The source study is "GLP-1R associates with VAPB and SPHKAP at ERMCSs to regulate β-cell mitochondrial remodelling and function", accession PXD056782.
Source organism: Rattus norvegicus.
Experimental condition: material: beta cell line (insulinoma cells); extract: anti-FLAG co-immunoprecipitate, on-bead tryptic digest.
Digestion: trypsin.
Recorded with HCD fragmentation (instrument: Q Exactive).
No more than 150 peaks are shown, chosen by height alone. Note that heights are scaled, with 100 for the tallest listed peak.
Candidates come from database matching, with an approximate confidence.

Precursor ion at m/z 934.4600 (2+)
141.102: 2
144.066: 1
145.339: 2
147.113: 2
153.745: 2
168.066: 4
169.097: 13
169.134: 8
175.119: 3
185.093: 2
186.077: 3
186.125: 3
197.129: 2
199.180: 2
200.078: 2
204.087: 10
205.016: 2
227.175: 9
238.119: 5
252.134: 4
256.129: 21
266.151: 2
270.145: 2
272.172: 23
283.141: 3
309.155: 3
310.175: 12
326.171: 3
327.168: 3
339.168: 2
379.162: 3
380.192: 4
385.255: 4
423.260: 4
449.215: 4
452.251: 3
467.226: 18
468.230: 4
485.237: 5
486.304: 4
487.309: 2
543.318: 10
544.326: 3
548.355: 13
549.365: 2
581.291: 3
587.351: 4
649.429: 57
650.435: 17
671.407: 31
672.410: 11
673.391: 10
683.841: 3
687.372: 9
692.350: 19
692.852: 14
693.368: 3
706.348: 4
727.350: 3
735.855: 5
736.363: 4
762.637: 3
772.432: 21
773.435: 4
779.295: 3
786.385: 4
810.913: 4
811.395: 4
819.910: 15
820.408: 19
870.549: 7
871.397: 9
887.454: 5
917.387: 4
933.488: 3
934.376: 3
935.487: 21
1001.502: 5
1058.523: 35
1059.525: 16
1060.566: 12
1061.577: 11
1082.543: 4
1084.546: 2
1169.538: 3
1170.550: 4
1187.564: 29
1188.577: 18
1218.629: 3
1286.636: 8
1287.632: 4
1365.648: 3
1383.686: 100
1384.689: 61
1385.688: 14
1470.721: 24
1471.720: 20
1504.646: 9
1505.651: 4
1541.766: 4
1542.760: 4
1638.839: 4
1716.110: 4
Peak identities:
| m/z | ion |
|---|---|
| 175.119 | y1 +R |
| 272.172 | y2 +P |
| 385.255 | y3 +L |
| 486.304 | y4 +T |
| 587.351 | y5 +T |
| 772.432 | y7 +GQ |
| 887.454 | y8 +D |
| 1001.502 | y9 +N |
| 1058.523 | y10 +G |
| 1187.564 | y11 +E |
| 1286.636 | y12 +V |
| 1383.686 | y13 +P |
| 692.350 | y13²⁺ |
| 1470.721 | y14 +S |
| 1541.766 | y15 +A |
| 819.910 | y16²⁺ +P |
| 327.168 | b4 |
| 485.237 | b6 +AS |
| 1170.550 | y11-NH3 |
| 683.841 | y13-NH3²⁺ |
| 727.350 | y14-NH3²⁺ |
| 811.395 | y16-NH3²⁺ |
| 309.155 | b4-H2O |
| 380.192 | b5-H2O |
| 467.226 | b6-H2O |
| 141.102 | internal-PA-CO |
| 169.097 | internal-PA |
| 169.134 | internal-PV-CO |
| 185.093 | internal-SP |
| 197.129 | internal-PV |
| 238.119 | internal-GTP-H2O |
| 252.134 | internal-TPA-H2O |
| 256.129 | internal-GTP |
| 270.145 | internal-TPA |
| 326.171 | internal-PVE |
| 452.251 | internal-PASPV |
| 581.291 | internal-PASPVE |
| 468.230 | b6-H2O iso1 |
| 487.309 | y4 iso1 |
| 692.852 | y13²⁺ iso1 |
| 773.435 | y7 iso1 |
| 820.408 | y16²⁺ iso1 |
| 1059.525 | y10 iso1 |
| 1188.577 | y11 iso1 |
| 1287.632 | y12 iso1 |
| 1384.689 | y13 iso1 |
| 1385.688 | y13 iso2 |
| 1471.720 | y14 iso1 |
| 1542.760 | y15 iso1 |
Putative peptide: AGTPASPVEGNDGQTTLPR
Match confidence: 99%
Modifications: none
Calculated monoisotopic mass: 1866.9072 Da
Error: -0.9 ppm
Explained intensity: 62%
Source protein: Ribosomal RNA processing 1B (Rrp1b, A0ABK0LB97)
Position in protein: 586-604
Species: Rattus norvegicus
Precursor neutral mass: 1866.905 Da
Residues whose order the peaks leave open: A1-T3, G13-Q14